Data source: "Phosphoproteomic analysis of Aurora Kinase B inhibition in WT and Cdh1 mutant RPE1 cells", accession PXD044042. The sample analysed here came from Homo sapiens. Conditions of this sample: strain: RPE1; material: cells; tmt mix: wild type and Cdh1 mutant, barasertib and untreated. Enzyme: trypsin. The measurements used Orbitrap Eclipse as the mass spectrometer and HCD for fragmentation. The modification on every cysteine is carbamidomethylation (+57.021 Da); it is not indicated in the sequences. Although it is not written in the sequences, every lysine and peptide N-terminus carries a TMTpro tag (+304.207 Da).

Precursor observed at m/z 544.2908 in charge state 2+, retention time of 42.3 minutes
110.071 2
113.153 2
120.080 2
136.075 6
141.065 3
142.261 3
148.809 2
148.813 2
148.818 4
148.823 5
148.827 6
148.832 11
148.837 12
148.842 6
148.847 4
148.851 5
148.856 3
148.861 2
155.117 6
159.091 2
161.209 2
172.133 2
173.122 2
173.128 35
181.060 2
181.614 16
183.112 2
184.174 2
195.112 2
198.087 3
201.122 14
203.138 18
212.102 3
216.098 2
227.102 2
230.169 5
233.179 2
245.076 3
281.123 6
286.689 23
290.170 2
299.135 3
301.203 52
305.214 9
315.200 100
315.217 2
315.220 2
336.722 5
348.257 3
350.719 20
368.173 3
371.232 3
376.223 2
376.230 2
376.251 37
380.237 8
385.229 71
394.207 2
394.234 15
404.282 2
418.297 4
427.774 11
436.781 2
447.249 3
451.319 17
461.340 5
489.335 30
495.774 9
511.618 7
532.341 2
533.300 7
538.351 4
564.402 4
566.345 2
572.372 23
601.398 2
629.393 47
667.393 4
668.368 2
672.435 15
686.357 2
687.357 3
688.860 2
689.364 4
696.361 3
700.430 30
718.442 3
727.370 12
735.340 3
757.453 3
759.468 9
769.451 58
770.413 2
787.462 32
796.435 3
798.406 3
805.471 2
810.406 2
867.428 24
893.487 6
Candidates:
  AIT(+79.97)GASLA (99%)
Modifications: phosphorylation on T3 | Formula: C38[13C]7H80N9[15N]2O17P | Calculated monoisotopic mass: 1086.5647 Da | Error: +2.2 ppm | Explained intensity: 29% | From protein: Large ribosomal subunit protein eL24 (RPL24, P83731) | Species: Homo sapiens | Cleavage: one end was not made by the enzyme
Peak annotations: 198.09 (GAS-H2O internal), 203.14 (y2+), 216.10 (GAS internal), 290.17 (y3+), 305.21 (intact tag), 348.26 (a1+), 376.25 (b1+), 461.34 (a2+), 489.34 (b2+), 572.37 (b3-H3PO4+), 629.39 (b4-H3PO4+), 700.43 (b5-H3PO4+), 727.37 (b4+), 770.41 (a5+), 787.46 (b6-H3PO4+), 798.41 (b5+), 867.43 (b6-H2O+)